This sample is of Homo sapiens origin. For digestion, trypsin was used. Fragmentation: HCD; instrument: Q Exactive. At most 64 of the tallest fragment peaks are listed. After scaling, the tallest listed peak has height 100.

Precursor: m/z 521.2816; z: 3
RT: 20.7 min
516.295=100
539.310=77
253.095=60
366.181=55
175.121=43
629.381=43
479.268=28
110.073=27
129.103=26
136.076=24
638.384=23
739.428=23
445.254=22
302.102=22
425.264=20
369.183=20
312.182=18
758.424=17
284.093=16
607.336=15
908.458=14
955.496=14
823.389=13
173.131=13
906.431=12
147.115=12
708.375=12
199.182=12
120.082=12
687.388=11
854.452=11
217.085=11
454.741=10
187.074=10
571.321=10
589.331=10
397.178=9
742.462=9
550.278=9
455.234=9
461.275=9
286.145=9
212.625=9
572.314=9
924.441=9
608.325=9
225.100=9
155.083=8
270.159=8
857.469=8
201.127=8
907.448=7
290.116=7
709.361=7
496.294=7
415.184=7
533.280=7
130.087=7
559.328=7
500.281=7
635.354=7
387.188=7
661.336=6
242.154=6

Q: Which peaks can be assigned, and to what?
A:
* 110.073 = imm H
* 173.131 = int. TV-CO
* 175.121 = y1
* 201.127 = int. TV
* 217.085 = int. TD
* 225.100 = a2
* 242.154 = int. IQ
* 253.095 = b2
* 270.159 = y4^2
* 312.182 = y2
* 366.181 = b3
* 425.264 = y3
* 479.268 = b4
* 533.280 = y9-H2O^2
* 539.310 = y4
* 607.336 = b5
* 638.384 = y5
* 708.375 = b6
* 739.428 = y6
* 823.389 = b7
* 854.452 = y7
* 906.431 = b8-H2O
* 924.441 = b8
* 955.496 = y8

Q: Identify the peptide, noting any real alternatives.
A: DHLIQTDTVNLHR
Certainty: secure

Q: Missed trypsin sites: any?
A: None.

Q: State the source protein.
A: Ras-related protein Rab-9A (RAB9A, P51151), residues 180 to 192.

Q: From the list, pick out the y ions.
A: y1, y2, y3, y4, y5, y6, y7 and y8.